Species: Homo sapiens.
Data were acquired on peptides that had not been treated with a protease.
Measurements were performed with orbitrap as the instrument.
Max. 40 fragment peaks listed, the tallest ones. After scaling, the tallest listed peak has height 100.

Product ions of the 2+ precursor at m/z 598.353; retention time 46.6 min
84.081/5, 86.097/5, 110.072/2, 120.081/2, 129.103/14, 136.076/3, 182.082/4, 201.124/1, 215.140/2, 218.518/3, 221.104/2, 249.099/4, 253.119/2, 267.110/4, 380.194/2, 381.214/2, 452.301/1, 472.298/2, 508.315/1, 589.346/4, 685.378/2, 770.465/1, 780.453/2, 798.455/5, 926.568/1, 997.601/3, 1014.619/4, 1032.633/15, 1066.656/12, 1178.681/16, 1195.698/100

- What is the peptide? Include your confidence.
  1) EIRRFIKAY	0.99

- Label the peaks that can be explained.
  imm(K-NH3) (84.08) | imm(L/I) (86.10) | imm(F) (120.08) | imm(Y) (136.08) | y1 (182.08) | a2 (215.14) | y2 (253.12) | y3 (381.21) | b7++ (472.30) | precursor-H2O++ (589.35) | b5-NH3 (685.38) | b7-NH3 (926.57) | b8-NH3 (997.60) | b8 (1014.62) | y8 (1066.66) | precursor (1195.70)

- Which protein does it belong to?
  Chromodomain-helicase-DNA-binding protein 2 (CHD2, O14647), residues 1135 to 1143.